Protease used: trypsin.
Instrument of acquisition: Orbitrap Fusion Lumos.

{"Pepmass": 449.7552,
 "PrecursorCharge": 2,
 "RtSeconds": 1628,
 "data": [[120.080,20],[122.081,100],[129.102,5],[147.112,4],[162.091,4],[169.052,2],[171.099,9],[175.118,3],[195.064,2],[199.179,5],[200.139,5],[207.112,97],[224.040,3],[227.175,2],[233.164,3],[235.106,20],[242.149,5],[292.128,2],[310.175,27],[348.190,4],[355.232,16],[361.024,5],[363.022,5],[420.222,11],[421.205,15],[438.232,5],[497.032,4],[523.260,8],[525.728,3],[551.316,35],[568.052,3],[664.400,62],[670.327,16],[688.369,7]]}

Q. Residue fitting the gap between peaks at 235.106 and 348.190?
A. The peaks are 113.084 apart, matching leucine or isoleucine (L/I) with residue mass 113.084.

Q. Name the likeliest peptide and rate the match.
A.
1. SFLLQYK (prob. 0.99)

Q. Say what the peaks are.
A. 147.112 y1, 310.175 y2, 438.232 y3, 551.316 y4, 664.400 y5, 235.106 b2, 348.190 b3, 129.102 y1-H2O, 420.222 y3-H2O, 421.205 y3-NH3, 207.112 a2, 199.179 LL-CO internal, 227.175 LL internal, 242.149 LQ internal, 292.128 QY internal, 355.232 LLQ internal, 120.080 immonium F

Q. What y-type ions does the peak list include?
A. y1, y2, y3, y4 and y5.